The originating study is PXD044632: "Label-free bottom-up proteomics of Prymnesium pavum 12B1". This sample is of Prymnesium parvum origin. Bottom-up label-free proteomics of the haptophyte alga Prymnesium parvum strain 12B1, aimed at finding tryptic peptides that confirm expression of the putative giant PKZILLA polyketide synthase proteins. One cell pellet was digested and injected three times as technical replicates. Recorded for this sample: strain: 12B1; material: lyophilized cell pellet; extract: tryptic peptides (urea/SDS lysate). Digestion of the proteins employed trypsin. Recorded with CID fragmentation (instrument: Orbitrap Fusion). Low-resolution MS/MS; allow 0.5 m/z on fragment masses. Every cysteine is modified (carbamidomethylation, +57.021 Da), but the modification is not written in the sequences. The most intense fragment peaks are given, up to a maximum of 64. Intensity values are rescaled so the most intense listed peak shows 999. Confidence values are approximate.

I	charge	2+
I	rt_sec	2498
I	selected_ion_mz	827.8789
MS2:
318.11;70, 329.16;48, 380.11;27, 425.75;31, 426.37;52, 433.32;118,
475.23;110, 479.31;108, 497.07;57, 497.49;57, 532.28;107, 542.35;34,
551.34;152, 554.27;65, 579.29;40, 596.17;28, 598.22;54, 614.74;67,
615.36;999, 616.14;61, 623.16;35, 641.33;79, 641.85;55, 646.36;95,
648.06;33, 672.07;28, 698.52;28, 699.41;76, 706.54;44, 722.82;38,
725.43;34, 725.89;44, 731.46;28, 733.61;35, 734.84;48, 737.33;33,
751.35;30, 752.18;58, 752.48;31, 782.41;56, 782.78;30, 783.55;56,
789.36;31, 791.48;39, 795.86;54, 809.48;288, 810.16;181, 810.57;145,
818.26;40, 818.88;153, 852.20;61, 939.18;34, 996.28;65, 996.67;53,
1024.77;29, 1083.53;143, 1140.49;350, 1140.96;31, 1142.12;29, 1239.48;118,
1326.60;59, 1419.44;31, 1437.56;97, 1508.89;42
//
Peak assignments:
y4 475.23
y7 +M[Oxidation]TE 852.20
y10 +SGS 1083.53
y10^2+ 542.35
y11 +G 1140.49
y12 +V 1239.48
y13 +S 1326.60
y15^2+ +AA 734.84
b15 1437.56
b7-H2O 554.27
b8-H2O 641.33
parent-H2O^2+ 818.88
Putative peptide: SVAASVGSGSM[Oxidation]TEEQAK [near certain]
Theoretical neutral mass: 1653.7516 Da; Bonds covered: 8 of 16; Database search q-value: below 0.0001; Species: Prymnesium parvum; Residues whose order the peaks leave open: S1-V2, S8-S10, M11-E13, E14-Q15, A16-K17